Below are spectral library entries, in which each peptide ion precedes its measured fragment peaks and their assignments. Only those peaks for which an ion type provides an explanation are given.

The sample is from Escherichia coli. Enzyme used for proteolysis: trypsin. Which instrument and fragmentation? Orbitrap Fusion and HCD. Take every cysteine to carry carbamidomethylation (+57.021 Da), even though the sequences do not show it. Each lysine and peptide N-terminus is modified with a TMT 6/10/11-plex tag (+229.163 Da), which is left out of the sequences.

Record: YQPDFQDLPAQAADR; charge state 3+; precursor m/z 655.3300
120.081:245 immonium F
141.102:53 internal PA-CO
169.097:57 internal PA
175.119:219 y1
185.092:25 internal PD-CO
200.103:25 internal AQ
213.087:121 internal PD
244.093:89 internal QD
273.119:24 y2-NH3
276.134:46 internal FQ
297.156:102 internal PAQ
360.155:25 internal PDF
361.183:41 y3
364.688:131 y7++
368.193:51 internal PAQA
391.161:59 internal DFQ
432.220:89 y4
488.214:24 internal QPDF
543.252:44 y5-NH3
554.257:28 internal PAQAAD
560.278:125 y5
603.241:59 internal PDFQD
631.315:195 y6
711.342:52 y7-NH3
716.350:23 b4-NH3
728.368:1000 y7
733.378:720 b4
841.452:131 y8
852.451:50 a5
880.445:155 b5
956.478:151 y9
1008.503:34 b6
1084.532:31 y10
1106.505:35 b7-NH3
1123.530:424 b7
1236.614:32 b8
Posterior probability: 99%